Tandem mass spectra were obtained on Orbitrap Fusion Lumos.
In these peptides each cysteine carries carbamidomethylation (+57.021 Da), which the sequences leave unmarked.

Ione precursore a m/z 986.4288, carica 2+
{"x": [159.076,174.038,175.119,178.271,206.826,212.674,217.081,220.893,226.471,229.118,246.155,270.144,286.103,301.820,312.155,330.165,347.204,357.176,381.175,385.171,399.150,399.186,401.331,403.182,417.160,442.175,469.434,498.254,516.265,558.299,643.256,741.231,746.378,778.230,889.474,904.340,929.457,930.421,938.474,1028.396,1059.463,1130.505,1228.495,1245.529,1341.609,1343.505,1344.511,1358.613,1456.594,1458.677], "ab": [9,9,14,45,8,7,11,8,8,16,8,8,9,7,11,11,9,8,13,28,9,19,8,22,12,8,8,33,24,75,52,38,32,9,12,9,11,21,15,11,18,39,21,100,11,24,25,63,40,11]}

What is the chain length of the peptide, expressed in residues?
18 residues.

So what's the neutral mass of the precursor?
1970.843 Da [(m/z − 1.00728) × 2].

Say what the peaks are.
175.119: y1 +R, 246.155: y2 +A, 347.204: y3 +T, 558.299: y5 +PN, 746.378: y7 +ST, 1028.396: y9 +S[Phospho]D, 1343.505: y12 +DAE, 1456.594: y13 +I, 229.118: b2 +ID, 330.165: b3 +T, 516.265: b5 +SV, 930.421: y9-H3PO4, 1059.463: y10-H3PO4, 1130.505: y11-H3PO4, 1245.529: y12-H3PO4, 1358.613: y13-H3PO4, 312.155: b3-H2O, 399.186: b4-H2O, 498.254: b5-H2O, 217.081: int DT, 403.182: int DTSV, 1344.511: y12 M+1

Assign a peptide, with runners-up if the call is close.
IDTSVIDAES[Phospho]DSTPNTAR
Chance of being right: 95%

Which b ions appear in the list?
b2, b3 and b5.